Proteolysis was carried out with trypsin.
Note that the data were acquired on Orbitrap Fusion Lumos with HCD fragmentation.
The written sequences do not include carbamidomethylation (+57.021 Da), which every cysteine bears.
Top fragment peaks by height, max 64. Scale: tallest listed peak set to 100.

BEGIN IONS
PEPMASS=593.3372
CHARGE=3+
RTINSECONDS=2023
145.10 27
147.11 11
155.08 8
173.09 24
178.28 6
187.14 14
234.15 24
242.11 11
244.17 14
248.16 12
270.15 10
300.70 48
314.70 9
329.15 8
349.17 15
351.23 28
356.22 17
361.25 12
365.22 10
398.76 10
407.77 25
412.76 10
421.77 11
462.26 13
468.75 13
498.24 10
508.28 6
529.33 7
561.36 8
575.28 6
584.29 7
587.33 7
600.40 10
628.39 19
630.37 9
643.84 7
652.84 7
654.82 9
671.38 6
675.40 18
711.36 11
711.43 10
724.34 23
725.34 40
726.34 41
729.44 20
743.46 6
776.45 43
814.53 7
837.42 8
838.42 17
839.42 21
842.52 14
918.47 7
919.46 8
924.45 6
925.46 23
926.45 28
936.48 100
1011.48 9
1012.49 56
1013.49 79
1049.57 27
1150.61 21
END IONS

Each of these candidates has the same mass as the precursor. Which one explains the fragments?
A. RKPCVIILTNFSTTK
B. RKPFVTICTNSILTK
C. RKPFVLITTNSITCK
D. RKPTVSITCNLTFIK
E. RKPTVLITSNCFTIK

Candidate B, RKPFVTICTNSILTK.

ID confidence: near certain
Peak identities: 147.11 y1 | 248.16 y2 | 314.70 b5++ | 356.22 b6-H2O++ | 361.25 y3 | 365.22 b6++ | 412.76 b7-H2O++ | 421.77 b7++ | 468.75 y8++ | 529.33 b4 | 561.36 y5 | 587.33 parent-H2O+++ | 600.40 a5 | 628.39 b5 | 643.84 b11-H2O++ | 652.84 b11++ | 675.40 y6 | 711.43 b6-H2O | 729.44 b6 | 776.45 y7 | 814.53 a7 | 842.52 b7 | 918.47 y8-H2O | 919.46 y8-NH3 | 936.48 y8 | 1049.57 y9 | 1150.61 y10
Another precursor seems to contribute: ATSSLMMLDSK/2 at m/z 592.29, with 173.09 b2 | 234.15 y2 | 349.17 y3 | 462.26 y4 | 724.34 y6 | 837.42 y7 | 924.45 y8 | 1011.48 y9